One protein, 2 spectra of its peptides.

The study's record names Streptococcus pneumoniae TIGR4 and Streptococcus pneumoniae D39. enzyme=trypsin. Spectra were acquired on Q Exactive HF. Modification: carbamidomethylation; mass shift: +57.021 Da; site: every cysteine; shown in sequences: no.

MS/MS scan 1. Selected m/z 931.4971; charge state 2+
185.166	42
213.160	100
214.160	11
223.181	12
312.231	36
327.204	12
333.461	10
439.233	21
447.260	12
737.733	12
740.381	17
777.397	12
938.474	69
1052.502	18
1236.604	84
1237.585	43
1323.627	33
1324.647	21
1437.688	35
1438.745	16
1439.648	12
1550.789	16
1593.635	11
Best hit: VLVLNSPSNPTGMIYTR (99%)
Assignments: y(3) (439.233); y(6) (740.381); y(8) (938.474); y(9) (1052.502); y(11) (1236.604); y(12) (1323.627); y(13) (1437.688); y(14) (1550.789); b(2) (213.160); b(3) (312.231); a(2) (185.166); int VLN (327.204)

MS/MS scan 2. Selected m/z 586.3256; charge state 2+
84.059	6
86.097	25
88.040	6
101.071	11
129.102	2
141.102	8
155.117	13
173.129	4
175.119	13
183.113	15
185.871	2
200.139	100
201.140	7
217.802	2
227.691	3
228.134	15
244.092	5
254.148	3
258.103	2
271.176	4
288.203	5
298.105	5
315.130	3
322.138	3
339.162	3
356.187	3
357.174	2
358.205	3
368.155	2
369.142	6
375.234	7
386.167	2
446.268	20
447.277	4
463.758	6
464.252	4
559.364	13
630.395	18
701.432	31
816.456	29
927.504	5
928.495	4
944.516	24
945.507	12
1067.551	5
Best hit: NIQDAAIASIR (99%)
Assignments: y(1) (175.119); y(2) (288.203); y(3) (375.234); y(4) (446.268); y(6) (630.395); y(7) (701.432); y(8) (816.456); y(9) (944.516); b(2) (228.134); y(2)-17 (271.176); y(3)-17 (358.205); y(9)-18^2 (463.758); y(9)-17^2 (464.252); b(3)-17 (339.162); a(2) (200.139); int QD (244.092); int QDA (315.130); int IQD (357.174); int QDAA (386.167); immonium L/I (86.097); immonium D (88.040); immonium Q (101.071); a(2)+i (201.140)

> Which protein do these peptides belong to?
Aminotransferase (aspC, A0A0H2ZNI6, Streptococcus pneumoniae).

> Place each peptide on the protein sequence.
NIQDAAIASIR (47-57), VLVLNSPSNPTGMIYTR (167-183).

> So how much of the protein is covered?
28 of 395 residues; coverage 7%.